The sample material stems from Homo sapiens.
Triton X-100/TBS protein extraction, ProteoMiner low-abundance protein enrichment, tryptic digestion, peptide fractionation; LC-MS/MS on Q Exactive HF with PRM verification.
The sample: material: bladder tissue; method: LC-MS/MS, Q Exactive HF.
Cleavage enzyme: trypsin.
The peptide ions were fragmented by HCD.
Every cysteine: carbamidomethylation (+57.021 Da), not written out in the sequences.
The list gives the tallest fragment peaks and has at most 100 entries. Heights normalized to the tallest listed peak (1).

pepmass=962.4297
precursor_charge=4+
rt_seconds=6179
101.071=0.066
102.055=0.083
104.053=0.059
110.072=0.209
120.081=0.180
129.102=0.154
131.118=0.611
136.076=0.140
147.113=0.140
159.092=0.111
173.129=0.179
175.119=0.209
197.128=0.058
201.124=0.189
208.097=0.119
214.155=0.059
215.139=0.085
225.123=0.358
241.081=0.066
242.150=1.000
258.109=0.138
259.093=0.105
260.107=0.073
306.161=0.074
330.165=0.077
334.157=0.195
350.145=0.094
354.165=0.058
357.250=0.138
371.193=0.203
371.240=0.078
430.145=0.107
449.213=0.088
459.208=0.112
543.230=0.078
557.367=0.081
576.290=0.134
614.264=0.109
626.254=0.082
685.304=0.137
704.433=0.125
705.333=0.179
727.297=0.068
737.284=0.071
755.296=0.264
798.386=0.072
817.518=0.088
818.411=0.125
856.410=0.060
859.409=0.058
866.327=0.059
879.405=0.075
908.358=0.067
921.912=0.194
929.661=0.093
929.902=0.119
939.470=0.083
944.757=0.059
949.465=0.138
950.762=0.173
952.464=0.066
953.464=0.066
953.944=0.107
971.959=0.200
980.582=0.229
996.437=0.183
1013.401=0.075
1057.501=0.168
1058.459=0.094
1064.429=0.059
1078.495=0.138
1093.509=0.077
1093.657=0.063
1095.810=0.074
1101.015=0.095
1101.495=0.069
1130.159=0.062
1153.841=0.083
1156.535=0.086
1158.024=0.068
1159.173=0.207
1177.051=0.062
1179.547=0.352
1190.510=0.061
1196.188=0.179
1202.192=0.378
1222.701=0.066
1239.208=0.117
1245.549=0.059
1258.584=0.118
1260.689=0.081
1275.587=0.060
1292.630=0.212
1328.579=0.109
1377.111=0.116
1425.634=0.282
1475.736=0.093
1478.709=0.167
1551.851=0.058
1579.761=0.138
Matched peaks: {"101.071": "Q immonium", "102.055": "E immonium", "104.053": "M immonium", "110.072": "H immonium", "159.092": "W immonium", "175.119": "y1", "197.128": "internal LT-18", "214.155": "a2", "215.139": "internal LT", "225.123": "b2-17", "242.150": "b2", "258.109": "internal QE", "354.165": "b3-17", "371.193": "b3", "576.290": "y4", "705.333": "y5", "818.411": "y6", "949.465": "y7", "950.762": "y24^3+", "971.959": "y15^2+", "996.437": "b9", "1058.459": "y27^3+", "1078.495": "y8", "1130.159": "y29^3+", "1158.024": "y19^2+", "1159.173": "y30^3+", "1179.547": "y9", "1202.192": "y31^3+", "1292.630": "y10", "1328.579": "y22^2+", "1377.111": "y23^2+", "1425.634": "y24^2+", "1478.709": "y11", "1579.761": "y12"}
Candidates:
1) LQESSQGEHPPPEDEGGEPEHTWLTEMLENWTR isolated at M+1: probable
Modified residues: none
Molecular formula: C165H241N45O60S
Monoisotopic mass: 3844.6911 Da
Bond coverage: 19 of 32
From protein: Cytosolic phospholipase A2 gamma (PLA2G4C, Q9UP65)
Neutral mass: 3845.690 Da (M+1 peak)
Order not shown by the fragments: L1-Q2, S5-Q6, G7-H9, P12-D14, E15-E18, P19-H21, N30-T32